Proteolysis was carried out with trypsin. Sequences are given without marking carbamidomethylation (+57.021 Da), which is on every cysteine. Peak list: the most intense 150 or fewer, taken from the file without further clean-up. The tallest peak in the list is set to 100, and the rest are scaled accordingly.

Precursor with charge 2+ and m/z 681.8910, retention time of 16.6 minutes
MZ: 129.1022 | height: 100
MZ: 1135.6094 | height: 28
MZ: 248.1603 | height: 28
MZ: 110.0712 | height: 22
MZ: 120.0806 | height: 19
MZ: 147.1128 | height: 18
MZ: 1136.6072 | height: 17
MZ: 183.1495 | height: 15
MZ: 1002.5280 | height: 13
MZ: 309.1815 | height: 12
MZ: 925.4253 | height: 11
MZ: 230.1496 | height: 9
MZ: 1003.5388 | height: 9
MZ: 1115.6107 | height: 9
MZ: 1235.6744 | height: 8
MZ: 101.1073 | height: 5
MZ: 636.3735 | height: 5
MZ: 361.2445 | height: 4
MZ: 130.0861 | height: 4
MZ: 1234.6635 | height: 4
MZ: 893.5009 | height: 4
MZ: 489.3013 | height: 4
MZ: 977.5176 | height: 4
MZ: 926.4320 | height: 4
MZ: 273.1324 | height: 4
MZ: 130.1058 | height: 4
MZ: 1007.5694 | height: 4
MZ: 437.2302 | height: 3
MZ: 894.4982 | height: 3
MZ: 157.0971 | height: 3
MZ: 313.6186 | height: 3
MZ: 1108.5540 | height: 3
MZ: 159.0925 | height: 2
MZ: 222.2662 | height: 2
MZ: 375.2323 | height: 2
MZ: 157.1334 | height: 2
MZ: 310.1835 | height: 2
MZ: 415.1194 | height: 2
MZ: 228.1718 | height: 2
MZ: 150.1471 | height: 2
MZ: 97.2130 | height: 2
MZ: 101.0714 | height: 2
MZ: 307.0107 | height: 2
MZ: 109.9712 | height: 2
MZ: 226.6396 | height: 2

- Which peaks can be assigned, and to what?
  101.1073: a1, 120.0806: F immonium, 129.1022: y1-H2O, 130.0861: y1-NH3, 130.1058: y1-H2O M+1, 147.1128: y1, 157.0971: int. VG, 228.1718: b2, 230.1496: y2-H2O, 248.1603: y2, 361.2445: y3, 375.2323: y7++, 489.3013: y5, 636.3735: y6, 893.5009: y9, 894.4982: y9 M+1, 1002.5280: b11, 1003.5388: b11 M+1, 1007.5694: y10, 1115.6107: b12, 1135.6094: y12, 1136.6072: y12 M+1, 1234.6635: y13

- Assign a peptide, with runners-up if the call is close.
  * KVGANGSLFGAITK 99%